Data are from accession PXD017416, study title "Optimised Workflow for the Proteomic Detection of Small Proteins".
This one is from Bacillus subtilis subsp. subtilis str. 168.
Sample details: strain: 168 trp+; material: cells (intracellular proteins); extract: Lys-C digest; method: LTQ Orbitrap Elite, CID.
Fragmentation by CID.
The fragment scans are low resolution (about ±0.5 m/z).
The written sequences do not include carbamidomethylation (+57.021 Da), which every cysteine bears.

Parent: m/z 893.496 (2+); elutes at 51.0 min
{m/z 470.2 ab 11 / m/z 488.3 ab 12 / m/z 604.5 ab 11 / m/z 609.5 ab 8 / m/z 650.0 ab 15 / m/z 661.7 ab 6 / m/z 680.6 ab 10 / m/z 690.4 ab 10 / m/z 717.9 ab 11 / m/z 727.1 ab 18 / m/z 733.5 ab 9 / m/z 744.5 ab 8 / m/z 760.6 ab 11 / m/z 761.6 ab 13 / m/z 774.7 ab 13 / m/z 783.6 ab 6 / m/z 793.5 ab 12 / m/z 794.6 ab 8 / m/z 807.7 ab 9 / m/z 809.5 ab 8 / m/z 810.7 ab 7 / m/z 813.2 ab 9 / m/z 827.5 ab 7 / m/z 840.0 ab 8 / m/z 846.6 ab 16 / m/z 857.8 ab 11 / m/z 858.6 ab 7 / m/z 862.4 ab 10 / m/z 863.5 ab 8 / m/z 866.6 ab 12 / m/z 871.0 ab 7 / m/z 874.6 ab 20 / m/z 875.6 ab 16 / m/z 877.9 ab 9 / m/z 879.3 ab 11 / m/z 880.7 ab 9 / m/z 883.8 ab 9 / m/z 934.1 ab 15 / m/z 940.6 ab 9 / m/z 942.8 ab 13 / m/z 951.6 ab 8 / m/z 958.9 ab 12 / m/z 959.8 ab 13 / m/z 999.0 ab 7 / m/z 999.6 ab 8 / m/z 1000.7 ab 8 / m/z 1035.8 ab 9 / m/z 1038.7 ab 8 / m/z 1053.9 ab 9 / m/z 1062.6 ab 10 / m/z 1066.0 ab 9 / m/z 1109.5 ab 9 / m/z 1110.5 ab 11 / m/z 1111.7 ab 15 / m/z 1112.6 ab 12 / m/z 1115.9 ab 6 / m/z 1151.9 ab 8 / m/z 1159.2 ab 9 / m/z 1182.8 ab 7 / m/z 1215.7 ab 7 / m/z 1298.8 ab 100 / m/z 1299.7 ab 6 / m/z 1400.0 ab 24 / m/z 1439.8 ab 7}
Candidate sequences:
1) GTEVTPELLLETGVISK: strong, 90%
Share of listed intensity explained: 34%; Source protein: Large ribosomal subunit protein uL15 (rplO, P19946); Location: 88-104; Protein's organism: Bacillus subtilis; Observed mass: 1784.977 Da; Termini: one end was not made by the enzyme; Order taken from the database: G1-V4, P6-L8, T12-V14, I15-K17
Peak assignments:
ion	m/z
b5-H2O	470.2
b5	488.3
y6	604.5
y12++	650.0
y7	733.5
b8-H2O	809.5
b8	827.5
y8	846.6
b9	940.6
y9	959.8
b11	1182.8
y12	1298.8
y12 isotope	1299.7
y13	1400.0
b14	1439.8